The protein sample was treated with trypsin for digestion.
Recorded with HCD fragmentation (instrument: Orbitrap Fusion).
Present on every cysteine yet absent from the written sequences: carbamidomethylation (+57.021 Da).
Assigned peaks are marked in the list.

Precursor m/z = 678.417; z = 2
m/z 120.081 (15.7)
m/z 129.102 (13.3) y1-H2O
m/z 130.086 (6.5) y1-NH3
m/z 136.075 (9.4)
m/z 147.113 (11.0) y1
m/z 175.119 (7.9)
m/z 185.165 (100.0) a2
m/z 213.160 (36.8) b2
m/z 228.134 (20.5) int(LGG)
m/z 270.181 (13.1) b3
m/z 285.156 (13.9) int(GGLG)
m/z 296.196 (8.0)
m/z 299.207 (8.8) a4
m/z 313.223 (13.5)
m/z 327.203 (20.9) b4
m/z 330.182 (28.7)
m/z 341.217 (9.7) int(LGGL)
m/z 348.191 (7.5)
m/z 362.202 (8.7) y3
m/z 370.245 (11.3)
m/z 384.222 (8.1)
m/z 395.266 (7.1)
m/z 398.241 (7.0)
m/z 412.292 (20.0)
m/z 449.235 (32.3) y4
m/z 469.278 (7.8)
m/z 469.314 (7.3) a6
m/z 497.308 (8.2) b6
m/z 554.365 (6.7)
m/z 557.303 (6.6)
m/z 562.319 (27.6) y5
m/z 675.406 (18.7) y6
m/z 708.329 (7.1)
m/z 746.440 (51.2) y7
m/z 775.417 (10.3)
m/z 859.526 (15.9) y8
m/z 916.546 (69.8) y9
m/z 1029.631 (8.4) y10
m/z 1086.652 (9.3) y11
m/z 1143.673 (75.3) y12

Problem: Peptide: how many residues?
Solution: Number of residues: 14.

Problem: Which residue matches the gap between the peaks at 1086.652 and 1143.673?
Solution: The gap amounts to 57.021; the matching residue is glycine (G) at residue mass 57.021.

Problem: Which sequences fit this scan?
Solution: VLGGLGIAIISTNK [99%]

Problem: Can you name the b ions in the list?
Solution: b2, b3, b4 and b6.

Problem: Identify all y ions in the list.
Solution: y1, y3, y4, y5, y6, y7, y8, y9, y10, y11 and y12.

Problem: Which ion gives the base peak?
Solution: At m/z 185.165: a2, corresponding to the first 2 residues (VL), charge 1+, minus CO.

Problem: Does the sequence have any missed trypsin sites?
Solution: No site was missed.